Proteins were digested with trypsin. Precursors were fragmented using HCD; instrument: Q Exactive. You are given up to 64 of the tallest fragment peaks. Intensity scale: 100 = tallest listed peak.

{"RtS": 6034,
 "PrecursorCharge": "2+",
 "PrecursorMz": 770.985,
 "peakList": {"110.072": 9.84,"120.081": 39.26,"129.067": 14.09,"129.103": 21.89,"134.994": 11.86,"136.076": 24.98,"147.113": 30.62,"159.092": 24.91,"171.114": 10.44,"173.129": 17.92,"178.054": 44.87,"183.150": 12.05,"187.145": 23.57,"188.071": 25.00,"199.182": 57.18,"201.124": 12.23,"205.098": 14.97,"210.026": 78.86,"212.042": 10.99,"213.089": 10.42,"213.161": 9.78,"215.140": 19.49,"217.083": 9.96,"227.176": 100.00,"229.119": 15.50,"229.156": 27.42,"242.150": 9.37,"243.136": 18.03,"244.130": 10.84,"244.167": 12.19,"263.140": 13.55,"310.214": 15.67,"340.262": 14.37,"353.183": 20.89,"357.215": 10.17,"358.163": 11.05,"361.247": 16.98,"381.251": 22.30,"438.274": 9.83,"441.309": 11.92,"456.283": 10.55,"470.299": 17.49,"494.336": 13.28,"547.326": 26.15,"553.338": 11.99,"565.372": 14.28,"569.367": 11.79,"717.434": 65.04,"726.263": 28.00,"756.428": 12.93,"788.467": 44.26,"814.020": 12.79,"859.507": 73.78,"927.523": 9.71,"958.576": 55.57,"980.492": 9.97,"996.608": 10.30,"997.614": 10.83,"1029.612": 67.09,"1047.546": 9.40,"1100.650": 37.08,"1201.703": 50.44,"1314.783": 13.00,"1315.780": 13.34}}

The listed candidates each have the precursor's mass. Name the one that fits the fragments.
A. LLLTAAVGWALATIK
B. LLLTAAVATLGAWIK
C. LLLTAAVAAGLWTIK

Option C. The b and y ion matches total 11 for A, 11 for B and 14 for C.

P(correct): 90%
Fragment assignments:
internal AG	129.067
y1-H2O+	129.103
y1+	147.113
immonium W	159.092
internal AV	171.114
internal LT-CO	187.145
a2+	199.182
internal LT	215.140
b2+	227.176
internal AAV	242.150
internal TAA	244.130
b3+	340.262
internal LTAA	357.215
y3+	361.247
b4+	441.309
b5-H2O+	494.336
y4+	547.326
b6-H2O+	565.372
y6+	717.434
y7+	788.467
y8+	859.507
y9+	958.576
y10+	1029.612
y11+	1100.650
y12+	1201.703
y13+	1314.783
y13+ isotope	1315.780